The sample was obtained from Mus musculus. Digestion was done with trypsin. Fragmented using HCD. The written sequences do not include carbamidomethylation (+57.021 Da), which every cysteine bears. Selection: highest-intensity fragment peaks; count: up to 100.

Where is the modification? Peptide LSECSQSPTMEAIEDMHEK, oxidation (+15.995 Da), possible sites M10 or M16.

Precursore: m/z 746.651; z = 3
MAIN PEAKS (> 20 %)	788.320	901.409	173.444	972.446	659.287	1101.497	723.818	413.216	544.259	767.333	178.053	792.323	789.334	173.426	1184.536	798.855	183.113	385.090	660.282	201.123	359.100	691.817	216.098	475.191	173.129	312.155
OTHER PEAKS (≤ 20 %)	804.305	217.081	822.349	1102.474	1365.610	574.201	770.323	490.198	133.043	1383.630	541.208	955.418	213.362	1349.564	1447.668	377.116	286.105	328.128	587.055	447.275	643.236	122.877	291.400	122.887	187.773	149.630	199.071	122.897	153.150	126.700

Judged by y6 at 788.320, y7 at 901.409 and y8 at 972.446, the fit is to M10 and not to M16. With the modification at M10, the peptide reads LSECSQSPTM(+15.99)EAIEDMHEK.

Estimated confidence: 99%
Annotated peaks: y6 (788.320) | y7 (901.409) | y8 (972.446) | y5 (659.287) | y9 (1101.497) | y12++ (723.818) | y3 (413.216) | y4 (544.259) | y13++ (767.333) | b7 (792.323) | y10-CH4SO (1184.536) | b2-H2O (183.113) | b2 (201.123) | internal SEC-H2O (359.100) | y12-CH4SO++ (691.817) | internal SQ (216.098) | internal PTM(+15.99)E (475.191) | a2 (173.129) | b3-H2O (312.155) | internal SE (217.081) | y14-H2O++ (822.349) | y6-H2O (770.323) | b4 (490.198) | immonium C(cam) (133.043) | y8-NH3 (955.418) | y11 (1349.564) | internal SEC (377.116) | internal SE-H2O (199.071)